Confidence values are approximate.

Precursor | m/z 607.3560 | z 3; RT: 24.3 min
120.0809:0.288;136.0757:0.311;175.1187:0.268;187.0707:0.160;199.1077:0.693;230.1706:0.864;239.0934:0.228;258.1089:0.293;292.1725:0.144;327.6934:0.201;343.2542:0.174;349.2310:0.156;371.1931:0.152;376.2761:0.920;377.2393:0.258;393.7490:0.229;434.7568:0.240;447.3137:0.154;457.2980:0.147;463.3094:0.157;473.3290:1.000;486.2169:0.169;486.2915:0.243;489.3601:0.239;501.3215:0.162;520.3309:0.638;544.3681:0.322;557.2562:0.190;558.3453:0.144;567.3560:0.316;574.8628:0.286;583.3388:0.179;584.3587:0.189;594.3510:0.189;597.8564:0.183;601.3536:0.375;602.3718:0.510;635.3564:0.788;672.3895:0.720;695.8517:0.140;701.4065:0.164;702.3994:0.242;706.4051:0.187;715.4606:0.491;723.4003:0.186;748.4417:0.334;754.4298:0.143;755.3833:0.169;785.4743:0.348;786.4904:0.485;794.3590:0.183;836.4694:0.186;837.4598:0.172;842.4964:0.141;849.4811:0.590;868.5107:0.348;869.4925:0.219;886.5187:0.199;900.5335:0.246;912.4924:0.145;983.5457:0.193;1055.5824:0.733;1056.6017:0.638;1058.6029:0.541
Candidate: [+229.1629]-TGITLANATLDGSK[+229.1629] 99%
Modified residues: a TMT 6/10/11-plex tag on the N-terminus and a TMT 6/10/11-plex tag on K14; Calculated mass: 1819.0457 Da; Protein's organism: Chlamydomonas reinhardtii; Observed mass: 1819.046 Da; Order taken from the database: T1-I3
Annotated peaks:
120.0809:0.288 n/a;136.0757:0.311 n/a;175.1187:0.268 n/a;187.0707:0.160 n/a;199.1077:0.693 n/a;230.1706:0.864 tag ion;239.0934:0.228 n/a;258.1089:0.293 n/a;292.1725:0.144 n/a;327.6934:0.201 n/a;343.2542:0.174 n/a;349.2310:0.156 n/a;371.1931:0.152 n/a;376.2761:0.920 y1;377.2393:0.258 n/a;393.7490:0.229 n/a;434.7568:0.240 n/a;447.3137:0.154 n/a;457.2980:0.147 n/a;463.3094:0.157 y2;473.3290:1.000 a3;486.2169:0.169 n/a;486.2915:0.243 n/a;489.3601:0.239 n/a;501.3215:0.162 b3;520.3309:0.638 y3;544.3681:0.322 n/a;557.2562:0.190 n/a;558.3453:0.144 n/a;567.3560:0.316 n/a;574.8628:0.286 n/a;583.3388:0.179 n/a;584.3587:0.189 b4-H2O;594.3510:0.189 n/a;597.8564:0.183 n/a;601.3536:0.375 parent-H2O 3+;602.3718:0.510 b4;635.3564:0.788 y4;672.3895:0.720 n/a;695.8517:0.140 n/a;701.4065:0.164 n/a;702.3994:0.242 n/a;706.4051:0.187 n/a;715.4606:0.491 b5;723.4003:0.186 n/a;748.4417:0.334 y5;754.4298:0.143 n/a;755.3833:0.169 n/a;785.4743:0.348 n/a;786.4904:0.485 b6;794.3590:0.183 n/a;836.4694:0.186 n/a;837.4598:0.172 n/a;842.4964:0.141 n/a;849.4811:0.590 y6;868.5107:0.348 n/a;869.4925:0.219 n/a;886.5187:0.199 n/a;900.5335:0.246 b7;912.4924:0.145 n/a;983.5457:0.193 n/a;1055.5824:0.733 b9-NH3;1056.6017:0.638 n/a;1058.6029:0.541 n/a

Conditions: Sample species: Chlamydomonas reinhardtii. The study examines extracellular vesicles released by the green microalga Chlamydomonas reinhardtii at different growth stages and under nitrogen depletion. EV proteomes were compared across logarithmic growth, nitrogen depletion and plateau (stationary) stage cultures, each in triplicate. Sample details: material: extracellular vesicles from culture medium. The proteins had been digested by trypsin. Instrument: Orbitrap Fusion (fragmentation by HCD).